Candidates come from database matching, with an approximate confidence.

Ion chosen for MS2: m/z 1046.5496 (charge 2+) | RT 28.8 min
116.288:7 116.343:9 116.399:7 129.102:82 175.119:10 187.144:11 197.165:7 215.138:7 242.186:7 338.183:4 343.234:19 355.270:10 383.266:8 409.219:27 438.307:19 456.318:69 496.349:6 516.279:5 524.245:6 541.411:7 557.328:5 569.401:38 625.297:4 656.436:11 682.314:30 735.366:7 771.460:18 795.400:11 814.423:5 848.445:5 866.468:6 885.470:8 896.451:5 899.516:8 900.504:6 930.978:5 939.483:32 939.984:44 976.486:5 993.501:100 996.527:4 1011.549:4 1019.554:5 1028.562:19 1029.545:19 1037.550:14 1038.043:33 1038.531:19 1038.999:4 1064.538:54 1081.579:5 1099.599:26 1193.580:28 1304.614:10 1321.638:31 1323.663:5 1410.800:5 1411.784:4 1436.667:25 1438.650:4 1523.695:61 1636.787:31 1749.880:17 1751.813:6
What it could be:
* TLKLLSDQEAPTLGTDAYR	high
Modified residues: none
Formula: C91H150N24O32
Bonds covered: 17 of 18
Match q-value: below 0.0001
Precursor neutral mass: 2091.085 Da
Fragment annotation: 175.119 y1, 338.183 y2, 409.219 y3, 524.245 y4, 625.297 y5, 682.314 y6, 795.400 y7, 896.451 y8, 993.501 y9, 1064.538 y10, 1193.580 y11, 1321.638 y12, 1436.667 y13, 1523.695 y14, 1636.787 y15, 1749.880 y16, 939.483 y17 2+, 215.138 b2, 343.234 b3, 456.318 b4, 569.401 b5, 656.436 b6, 771.460 b7, 899.516 b8, 1028.562 b9, 1099.599 b10, 1304.614 y12-NH3, 930.978 y17-NH3 2+, 438.307 b4-H2O, 1081.579 b10-H2O, 187.144 a2, 1037.550 p-H2O 2+, 1038.043 p-NH3 2+, 242.186 int. LK, 355.270 int. LKL, 939.984 y17 2+ 13C

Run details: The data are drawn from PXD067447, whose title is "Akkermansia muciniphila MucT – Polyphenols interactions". In terms of species, the sample is from Akkermansia muciniphila ATCC BAA-835. The proteins had been digested by trypsin. Fragmentation was carried out by HCD, with Orbitrap Exploris 480 as the instrument.